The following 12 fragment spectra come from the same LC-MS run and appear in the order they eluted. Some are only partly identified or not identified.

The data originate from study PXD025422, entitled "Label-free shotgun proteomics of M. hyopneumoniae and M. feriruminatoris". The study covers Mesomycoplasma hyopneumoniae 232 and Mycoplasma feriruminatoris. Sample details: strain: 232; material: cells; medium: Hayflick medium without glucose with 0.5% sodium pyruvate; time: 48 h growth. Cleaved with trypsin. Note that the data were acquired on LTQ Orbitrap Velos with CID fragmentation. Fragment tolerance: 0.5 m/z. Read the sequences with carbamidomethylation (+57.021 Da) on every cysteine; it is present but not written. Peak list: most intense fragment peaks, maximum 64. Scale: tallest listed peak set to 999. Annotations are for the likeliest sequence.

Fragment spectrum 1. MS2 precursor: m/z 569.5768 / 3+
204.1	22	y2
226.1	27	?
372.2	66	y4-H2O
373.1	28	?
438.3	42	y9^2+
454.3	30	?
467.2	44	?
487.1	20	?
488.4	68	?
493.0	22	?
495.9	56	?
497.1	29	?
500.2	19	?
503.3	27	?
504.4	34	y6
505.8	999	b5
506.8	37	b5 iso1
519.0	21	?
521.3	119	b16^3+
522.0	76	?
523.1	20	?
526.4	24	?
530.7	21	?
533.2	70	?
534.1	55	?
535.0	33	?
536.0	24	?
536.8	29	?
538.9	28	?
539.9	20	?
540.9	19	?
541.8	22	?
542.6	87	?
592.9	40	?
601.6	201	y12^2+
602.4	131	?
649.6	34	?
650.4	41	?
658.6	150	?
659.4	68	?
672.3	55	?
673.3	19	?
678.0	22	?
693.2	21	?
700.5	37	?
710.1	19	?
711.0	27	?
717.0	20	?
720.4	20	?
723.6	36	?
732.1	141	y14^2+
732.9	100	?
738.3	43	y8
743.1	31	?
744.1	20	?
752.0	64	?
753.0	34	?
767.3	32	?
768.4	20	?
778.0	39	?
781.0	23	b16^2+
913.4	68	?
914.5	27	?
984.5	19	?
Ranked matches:
1. GSVM[+15.9949]N[+0.9840]PNDHPHGGGEGK: likely
2. GSVM[+15.9949]NPN[+0.9840]DHPHGGGEGK: long shot
Too few site-determining ions to place the modification firmly.
Protein: Large ribosomal subunit protein uL2 (rplB, Q601L2)
Residues: 225-241

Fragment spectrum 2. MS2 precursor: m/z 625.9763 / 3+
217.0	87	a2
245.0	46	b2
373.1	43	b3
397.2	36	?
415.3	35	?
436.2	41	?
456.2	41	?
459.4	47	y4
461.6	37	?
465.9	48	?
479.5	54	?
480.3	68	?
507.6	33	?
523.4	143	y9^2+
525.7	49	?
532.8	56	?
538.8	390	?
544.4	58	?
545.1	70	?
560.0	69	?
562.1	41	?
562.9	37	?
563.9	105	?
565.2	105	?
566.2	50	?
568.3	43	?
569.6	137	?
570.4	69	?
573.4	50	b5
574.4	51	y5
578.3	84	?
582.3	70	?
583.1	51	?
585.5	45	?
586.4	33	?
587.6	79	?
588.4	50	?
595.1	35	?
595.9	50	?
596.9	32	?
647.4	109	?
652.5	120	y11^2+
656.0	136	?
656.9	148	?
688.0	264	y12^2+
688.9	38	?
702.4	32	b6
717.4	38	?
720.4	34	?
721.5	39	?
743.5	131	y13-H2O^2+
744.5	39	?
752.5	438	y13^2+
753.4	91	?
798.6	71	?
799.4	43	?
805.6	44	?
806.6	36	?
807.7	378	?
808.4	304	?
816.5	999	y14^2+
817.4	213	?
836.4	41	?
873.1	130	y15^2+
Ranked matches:
1. MIQEAEEN[+0.9840]READALKK: very likely
Elemental formula: C77H130N22O30S
Theoretical neutral mass: 1874.9044 Da
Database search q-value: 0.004
Protein: Chaperone protein DnaK (dnaK, Q49539)
Residues: 487-502
Residues whose order the peaks leave open: N8-A11, A13-K16

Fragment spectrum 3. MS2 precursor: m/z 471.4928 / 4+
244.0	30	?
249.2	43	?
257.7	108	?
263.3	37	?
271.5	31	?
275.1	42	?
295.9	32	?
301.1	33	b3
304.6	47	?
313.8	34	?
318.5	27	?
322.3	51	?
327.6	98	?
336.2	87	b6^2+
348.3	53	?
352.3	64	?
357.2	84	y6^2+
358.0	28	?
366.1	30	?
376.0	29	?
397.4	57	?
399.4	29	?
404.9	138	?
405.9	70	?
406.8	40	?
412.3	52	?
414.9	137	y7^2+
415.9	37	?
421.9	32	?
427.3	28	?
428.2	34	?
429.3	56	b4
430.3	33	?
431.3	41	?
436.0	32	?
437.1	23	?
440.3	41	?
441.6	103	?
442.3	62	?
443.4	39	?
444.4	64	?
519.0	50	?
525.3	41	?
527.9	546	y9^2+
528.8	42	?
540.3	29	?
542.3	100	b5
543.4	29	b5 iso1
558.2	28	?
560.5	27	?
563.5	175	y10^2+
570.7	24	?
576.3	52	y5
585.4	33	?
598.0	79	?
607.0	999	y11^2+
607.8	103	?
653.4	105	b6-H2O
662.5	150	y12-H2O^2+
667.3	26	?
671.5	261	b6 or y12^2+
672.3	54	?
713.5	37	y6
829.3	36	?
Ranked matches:
1. GKDQLESALIDHN[+0.9840]GEKK: very likely
Elemental formula: C79H131N23O30
Theoretical neutral mass: 1881.9432 Da
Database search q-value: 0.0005
Protein: Thioredoxin reductase (trxB, Q601C1)
Residues: 209-225
Residues whose order the peaks leave open: G1-D3, N13-K17

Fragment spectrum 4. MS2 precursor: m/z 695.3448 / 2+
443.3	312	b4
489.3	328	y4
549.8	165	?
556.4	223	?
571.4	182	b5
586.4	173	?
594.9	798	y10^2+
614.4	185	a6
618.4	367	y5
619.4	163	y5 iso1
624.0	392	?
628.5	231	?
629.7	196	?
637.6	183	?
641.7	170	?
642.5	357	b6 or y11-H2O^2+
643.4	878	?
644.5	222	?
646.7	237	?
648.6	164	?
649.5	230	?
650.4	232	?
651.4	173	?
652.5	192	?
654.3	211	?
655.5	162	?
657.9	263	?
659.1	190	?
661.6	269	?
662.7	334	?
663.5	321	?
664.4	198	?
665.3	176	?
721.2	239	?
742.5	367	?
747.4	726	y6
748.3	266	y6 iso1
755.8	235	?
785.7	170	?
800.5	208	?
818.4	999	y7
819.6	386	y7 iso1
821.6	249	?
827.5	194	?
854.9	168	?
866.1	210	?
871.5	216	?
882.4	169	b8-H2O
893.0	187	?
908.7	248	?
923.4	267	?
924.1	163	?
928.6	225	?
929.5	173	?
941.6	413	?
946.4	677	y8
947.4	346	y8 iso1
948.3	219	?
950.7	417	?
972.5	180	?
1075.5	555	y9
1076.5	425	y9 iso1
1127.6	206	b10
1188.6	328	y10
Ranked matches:
1. SLLEQAEENIDK via the M+1 peak: very likely
Elemental formula: C58H97N15O24
Theoretical neutral mass: 1387.6831 Da
Protein: Signal recognition particle protein (ffh, Q601Z1)
Residues: 300-311
Residues whose order the peaks leave open: S1-L2, N9-I10, D11-K12

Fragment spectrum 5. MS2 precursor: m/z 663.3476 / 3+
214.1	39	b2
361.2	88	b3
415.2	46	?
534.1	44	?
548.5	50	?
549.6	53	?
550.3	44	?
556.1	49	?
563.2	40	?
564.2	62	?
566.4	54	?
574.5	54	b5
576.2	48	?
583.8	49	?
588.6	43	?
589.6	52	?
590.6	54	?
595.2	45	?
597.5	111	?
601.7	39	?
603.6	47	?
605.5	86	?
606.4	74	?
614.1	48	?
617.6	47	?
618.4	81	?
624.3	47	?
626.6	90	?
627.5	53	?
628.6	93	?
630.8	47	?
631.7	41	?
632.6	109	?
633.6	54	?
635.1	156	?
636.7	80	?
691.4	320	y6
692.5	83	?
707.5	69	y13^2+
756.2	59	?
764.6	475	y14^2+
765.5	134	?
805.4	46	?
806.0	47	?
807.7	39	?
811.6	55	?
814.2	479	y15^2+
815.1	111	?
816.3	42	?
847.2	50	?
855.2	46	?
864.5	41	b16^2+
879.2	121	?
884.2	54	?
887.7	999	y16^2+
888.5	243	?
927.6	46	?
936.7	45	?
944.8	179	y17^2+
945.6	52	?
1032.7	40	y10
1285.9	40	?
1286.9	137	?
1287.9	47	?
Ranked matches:
1. VNFVNMHIGNGISLCAIK via the M+1 peak: near certain
Elemental formula: C87H143N25O24S2
Theoretical neutral mass: 1986.0179 Da
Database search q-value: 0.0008
Protein: Acetate kinase (ackA, Q600F0)
Residues: 199-216
Residues whose order the peaks leave open: M6-I8, G9-I12, S13-A16, I17-K18

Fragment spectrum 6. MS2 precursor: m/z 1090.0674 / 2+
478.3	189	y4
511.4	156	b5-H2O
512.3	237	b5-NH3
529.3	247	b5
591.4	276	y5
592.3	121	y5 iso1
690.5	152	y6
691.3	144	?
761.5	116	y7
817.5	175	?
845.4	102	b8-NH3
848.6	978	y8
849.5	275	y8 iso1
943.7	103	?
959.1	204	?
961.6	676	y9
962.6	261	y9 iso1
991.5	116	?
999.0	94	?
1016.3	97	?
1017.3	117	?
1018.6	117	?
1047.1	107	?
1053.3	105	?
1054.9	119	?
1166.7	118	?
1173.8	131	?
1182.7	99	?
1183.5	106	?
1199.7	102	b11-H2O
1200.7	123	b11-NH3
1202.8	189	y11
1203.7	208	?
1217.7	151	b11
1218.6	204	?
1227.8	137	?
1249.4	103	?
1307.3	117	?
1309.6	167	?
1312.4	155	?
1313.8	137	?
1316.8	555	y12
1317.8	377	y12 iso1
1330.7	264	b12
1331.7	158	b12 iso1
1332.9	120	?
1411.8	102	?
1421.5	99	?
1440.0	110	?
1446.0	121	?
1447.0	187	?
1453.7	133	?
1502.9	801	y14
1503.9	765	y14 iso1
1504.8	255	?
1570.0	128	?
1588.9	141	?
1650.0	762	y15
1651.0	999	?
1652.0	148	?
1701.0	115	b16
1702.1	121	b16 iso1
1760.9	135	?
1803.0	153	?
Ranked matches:
1. SLDNVFGENQIISAVLTTEK via the M+1 peak: very likely
2. SLDNVFGEN[+0.9840]QIISAVLTTEK: long shot
The 1 Da shift has two readings: isotope or deamidation.
Elemental formula: C95H156N24O34
Theoretical neutral mass: 2177.1216 Da
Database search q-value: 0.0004
Protein: Uncharacterized protein (mhp565, Q5ZZZ2)
Residues: 664-683
Residues whose order the peaks leave open: S1-V5, G7-E8, Q10-I11, T17-K20

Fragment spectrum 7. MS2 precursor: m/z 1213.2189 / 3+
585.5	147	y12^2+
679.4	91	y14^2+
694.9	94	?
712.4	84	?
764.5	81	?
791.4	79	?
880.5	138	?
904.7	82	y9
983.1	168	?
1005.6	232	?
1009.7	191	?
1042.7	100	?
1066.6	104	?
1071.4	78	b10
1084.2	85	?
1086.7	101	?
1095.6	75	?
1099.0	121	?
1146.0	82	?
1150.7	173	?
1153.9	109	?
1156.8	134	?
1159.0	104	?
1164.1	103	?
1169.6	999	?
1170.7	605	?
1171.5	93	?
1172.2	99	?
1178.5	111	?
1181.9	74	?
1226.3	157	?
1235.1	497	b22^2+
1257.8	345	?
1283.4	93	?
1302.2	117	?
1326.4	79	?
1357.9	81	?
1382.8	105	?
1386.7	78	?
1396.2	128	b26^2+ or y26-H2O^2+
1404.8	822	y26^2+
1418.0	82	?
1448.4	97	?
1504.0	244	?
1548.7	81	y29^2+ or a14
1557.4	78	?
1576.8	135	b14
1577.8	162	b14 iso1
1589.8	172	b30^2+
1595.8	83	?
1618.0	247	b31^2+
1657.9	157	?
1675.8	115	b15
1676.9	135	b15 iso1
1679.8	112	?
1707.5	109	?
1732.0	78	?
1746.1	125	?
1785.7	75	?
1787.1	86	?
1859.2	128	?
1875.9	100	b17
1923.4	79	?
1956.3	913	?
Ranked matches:
1. NQGNQEASEIDNEFVQ[+0.9840]ALEYGMPPAGGCGIGIDR: long shot
2. NQGNQEASEIDN[+0.9840]EFVQALEYGMPPAGGCGIGIDR: long shot
3. NQGNQEASEIDNEFVQALEYGMPPAGGCGIGIDR via the M+1 peak: long shot
4. NQGN[+0.9840]QEASEIDNEFVQALEYGMPPAGGCGIGIDR: long shot

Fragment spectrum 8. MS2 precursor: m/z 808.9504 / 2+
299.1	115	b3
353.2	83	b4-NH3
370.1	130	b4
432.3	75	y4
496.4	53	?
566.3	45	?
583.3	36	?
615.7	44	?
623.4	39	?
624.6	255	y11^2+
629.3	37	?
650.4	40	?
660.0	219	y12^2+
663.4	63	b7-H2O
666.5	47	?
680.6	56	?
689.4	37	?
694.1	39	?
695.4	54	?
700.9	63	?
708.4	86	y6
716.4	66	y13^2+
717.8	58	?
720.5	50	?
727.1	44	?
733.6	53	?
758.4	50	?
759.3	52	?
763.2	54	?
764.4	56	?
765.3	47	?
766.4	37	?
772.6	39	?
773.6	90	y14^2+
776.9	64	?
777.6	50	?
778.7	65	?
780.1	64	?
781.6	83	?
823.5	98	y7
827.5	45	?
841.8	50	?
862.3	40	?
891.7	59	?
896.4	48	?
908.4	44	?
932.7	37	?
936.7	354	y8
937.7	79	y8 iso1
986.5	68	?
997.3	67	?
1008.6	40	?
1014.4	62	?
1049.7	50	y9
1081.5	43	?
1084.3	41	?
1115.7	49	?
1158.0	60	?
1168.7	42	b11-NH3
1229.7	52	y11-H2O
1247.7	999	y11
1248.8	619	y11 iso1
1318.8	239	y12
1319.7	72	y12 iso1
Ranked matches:
1. ANIAPTILDYLGLDK: near certain
Elemental formula: C74H121N17O23
Theoretical neutral mass: 1615.8821 Da
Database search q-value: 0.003
Protein: 2,3-bisphosphoglycerate-independent phosphoglycerate mutase (gpmI, Q5ZZU2)
Residues: 484-498
Residues whose order the peaks leave open: P5-T6, Y10-L11, G12-K15

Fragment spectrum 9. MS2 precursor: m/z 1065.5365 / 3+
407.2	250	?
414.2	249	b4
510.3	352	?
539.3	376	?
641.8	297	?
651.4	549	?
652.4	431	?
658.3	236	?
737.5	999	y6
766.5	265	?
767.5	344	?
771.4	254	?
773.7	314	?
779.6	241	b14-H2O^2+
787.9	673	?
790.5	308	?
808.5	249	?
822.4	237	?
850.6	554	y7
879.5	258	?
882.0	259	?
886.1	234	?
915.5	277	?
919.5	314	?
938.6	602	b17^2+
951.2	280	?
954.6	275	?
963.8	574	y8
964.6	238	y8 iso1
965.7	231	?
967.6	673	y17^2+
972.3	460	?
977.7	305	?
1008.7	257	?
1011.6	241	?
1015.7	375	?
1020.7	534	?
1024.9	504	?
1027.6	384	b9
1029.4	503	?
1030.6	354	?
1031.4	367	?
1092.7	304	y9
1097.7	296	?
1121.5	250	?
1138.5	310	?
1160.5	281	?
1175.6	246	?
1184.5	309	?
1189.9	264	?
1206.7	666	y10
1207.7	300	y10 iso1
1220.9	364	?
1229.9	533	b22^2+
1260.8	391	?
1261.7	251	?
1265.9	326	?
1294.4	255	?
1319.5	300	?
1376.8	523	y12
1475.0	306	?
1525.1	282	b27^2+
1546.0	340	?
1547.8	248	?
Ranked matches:
1. LN[+0.9840]GKQENELAYSNINEGLNELITNFDLK: toss-up
2. LNGKQEN[+0.9840]ELAYSNINEGLNELITNFDLK: long shot
3. LNGKQENELAYSNIN[+0.9840]EGLNELITNFDLK: long shot
Too few site-determining ions to place the modification firmly.

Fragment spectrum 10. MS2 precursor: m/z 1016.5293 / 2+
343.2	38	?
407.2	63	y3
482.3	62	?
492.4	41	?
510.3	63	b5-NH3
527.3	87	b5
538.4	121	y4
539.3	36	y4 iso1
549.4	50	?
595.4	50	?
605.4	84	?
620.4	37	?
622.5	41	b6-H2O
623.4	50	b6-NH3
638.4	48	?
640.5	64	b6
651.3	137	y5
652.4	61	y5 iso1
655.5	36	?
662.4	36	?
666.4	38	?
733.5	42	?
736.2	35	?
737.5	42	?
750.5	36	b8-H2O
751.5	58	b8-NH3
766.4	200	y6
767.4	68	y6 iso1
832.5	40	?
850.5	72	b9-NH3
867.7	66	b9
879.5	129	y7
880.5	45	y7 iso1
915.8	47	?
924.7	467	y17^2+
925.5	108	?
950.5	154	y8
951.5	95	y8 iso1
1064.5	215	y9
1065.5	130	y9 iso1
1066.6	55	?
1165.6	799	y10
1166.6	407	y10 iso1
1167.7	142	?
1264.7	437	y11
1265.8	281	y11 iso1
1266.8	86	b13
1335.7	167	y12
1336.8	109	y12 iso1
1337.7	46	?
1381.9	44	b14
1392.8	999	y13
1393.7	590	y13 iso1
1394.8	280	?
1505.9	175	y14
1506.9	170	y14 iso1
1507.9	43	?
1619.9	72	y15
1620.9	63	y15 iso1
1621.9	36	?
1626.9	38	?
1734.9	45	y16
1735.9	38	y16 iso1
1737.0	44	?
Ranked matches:
1. IALN[+0.9840]NIGAVTNALDLMMEK: toss-up
2. IALNN[+0.9840]IGAVTNALDLMMEK: toss-up
Too few site-determining ions to place the modification firmly.
Protein: Pyruvate dehydrogenase (Lipoamide) e1-beta chain (pdhB, Q601D8)
Residues: 7-25

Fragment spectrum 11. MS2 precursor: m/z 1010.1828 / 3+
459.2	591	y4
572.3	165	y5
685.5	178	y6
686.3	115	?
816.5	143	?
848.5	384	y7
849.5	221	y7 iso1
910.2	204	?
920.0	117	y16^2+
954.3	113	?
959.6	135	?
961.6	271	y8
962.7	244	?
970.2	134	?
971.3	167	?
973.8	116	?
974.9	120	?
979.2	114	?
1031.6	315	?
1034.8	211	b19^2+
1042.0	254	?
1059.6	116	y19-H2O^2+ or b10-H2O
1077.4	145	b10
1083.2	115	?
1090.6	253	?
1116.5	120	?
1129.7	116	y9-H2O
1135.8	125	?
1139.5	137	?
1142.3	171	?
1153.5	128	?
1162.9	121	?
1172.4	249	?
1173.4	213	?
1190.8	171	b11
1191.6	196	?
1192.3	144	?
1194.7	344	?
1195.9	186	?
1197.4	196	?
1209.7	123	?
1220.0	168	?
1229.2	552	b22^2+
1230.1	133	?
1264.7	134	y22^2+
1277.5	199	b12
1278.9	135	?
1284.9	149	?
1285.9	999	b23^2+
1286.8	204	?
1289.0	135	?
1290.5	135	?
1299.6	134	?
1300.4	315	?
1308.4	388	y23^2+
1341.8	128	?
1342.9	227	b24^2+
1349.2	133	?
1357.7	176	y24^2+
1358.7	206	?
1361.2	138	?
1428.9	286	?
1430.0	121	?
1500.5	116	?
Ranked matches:
1. NSLVSYDNLAISGTTTEN[+0.9840]WLYLLNPTK: very likely
Elemental formula: C136H210N32O46
Theoretical neutral mass: 3027.5077 Da
Protein: Surface lipoprotein (p65, Q5ZZN0)
Residues: 90-116
Residues whose order the peaks leave open: N1-L3, Y6-A10, G13-W19, P25-K27

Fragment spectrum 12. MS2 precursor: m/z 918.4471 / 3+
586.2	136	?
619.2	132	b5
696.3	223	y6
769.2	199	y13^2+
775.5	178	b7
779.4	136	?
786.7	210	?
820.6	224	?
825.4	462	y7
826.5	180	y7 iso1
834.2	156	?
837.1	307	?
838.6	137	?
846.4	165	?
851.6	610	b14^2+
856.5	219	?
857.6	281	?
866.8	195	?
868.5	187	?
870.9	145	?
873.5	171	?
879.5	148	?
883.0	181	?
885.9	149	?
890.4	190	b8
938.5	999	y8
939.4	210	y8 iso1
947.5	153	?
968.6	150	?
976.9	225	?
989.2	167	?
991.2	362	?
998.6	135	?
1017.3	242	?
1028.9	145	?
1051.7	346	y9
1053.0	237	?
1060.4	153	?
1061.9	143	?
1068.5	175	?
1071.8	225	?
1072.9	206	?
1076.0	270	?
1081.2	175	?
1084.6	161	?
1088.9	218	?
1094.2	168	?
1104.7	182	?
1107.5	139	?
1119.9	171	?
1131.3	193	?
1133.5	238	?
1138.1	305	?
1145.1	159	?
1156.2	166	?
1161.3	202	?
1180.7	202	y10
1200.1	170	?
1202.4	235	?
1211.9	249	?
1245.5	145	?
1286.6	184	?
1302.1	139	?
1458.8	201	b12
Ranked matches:
1. IGREYGVDYYELNEIIEEFSSAR via the M+1 peak: very likely
Elemental formula: C123H182N30O42
Theoretical neutral mass: 2751.3028 Da
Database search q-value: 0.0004
Protein: DNA-directed RNA polymerase subunit beta' (rpoC, Q5ZZS2)
Residues: 226-248
Residues whose order the peaks leave open: I1-Y5, G6-V7, E11-L12, E18-R23